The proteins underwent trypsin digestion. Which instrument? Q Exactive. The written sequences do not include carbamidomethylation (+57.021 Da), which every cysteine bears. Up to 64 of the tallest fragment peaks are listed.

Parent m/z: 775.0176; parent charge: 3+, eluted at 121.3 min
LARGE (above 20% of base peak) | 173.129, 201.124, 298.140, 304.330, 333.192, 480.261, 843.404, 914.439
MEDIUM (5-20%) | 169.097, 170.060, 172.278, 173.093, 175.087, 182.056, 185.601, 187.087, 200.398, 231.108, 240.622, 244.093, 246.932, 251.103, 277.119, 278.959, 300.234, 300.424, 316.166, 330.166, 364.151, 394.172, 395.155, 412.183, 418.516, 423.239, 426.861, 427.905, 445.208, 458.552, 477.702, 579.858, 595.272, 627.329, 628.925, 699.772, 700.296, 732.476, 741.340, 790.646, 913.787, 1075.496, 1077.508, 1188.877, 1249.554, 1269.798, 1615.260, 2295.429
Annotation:
| m/z | ion |
|---|---|
| 333.192 | y2 +WK |
| 480.261 | y3 +F |
| 627.329 | y4 +F |
| 843.404 | y6 +SE |
| 914.439 | y7 +A |
| 1077.508 | y8 +Y |
| 1249.554 | y10 +GD |
| 201.124 | b2 +SI |
| 330.166 | b3 +E |
| 741.340 | b7 |
| 316.166 | y2-NH3 |
| 595.272 | b6-NH3 |
| 173.129 | a2 |
| 169.097 | int PA |
| 244.093 | int EN |
| 277.119 | int EF |
| 298.140 | int PAE |
| 364.151 | int SEF |
| 412.183 | int ENPA |
| 445.208 | int PAEF |
Best candidate: SIENPAEFWGDYASEFFWK 99%
Modified residues: none; Formula: C112H143N23O32; Theoretical neutral mass: 2322.0269 Da; Share of listed intensity explained: 60%; Cleavages seen: 10 of 18; Observed mass: 2322.031 Da; Order not shown by the fragments: S1-I2, N4-E7, F8-W9, G10-D11, S14-E15, W18-K19